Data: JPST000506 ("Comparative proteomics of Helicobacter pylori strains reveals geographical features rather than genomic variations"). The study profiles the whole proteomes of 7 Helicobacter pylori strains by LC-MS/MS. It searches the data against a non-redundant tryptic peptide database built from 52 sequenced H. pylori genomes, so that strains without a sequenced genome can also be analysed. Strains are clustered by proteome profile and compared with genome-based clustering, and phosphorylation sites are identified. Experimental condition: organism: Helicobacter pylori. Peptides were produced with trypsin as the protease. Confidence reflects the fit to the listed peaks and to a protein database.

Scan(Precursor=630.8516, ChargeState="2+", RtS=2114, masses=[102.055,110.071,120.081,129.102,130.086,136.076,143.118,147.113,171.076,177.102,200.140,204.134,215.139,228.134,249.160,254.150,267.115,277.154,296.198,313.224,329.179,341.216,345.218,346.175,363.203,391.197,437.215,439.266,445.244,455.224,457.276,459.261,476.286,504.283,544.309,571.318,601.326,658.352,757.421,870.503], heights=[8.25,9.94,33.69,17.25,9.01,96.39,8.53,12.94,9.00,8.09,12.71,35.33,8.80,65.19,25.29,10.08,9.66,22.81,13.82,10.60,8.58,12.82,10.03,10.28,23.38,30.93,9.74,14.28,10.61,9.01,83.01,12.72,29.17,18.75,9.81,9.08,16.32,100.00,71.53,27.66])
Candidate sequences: {"GGLYLVGGSPGVGK": 0.99}
Modified residues: none | Molecular formula: C57H93N15O17 | Calculated monoisotopic mass: 1259.6874 Da | Explained intensity: 76% | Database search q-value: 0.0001 | Source protein: DNA repair protein RadA (radA, P56148) | Protein positions: 89-102 | Species: Helicobacter pylori | Measured neutral mass: 1259.689 Da
Ions assigned: 129.10 -> y1-H2O | 130.09 -> y1-NH3 | 136.08 -> immonium Y | 147.11 -> y1 | 200.14 -> a3 | 204.13 -> y2 | 228.13 -> b3 | 249.16 -> internal LY-CO | 254.15 -> internal PGV | 277.15 -> internal LY | 363.20 -> a4 | 391.20 -> b4 | 457.28 -> y5 | 476.29 -> a5 | 504.28 -> b5 | 544.31 -> y6 | 601.33 -> y7 | 658.35 -> y8 | 757.42 -> y9 | 870.50 -> y10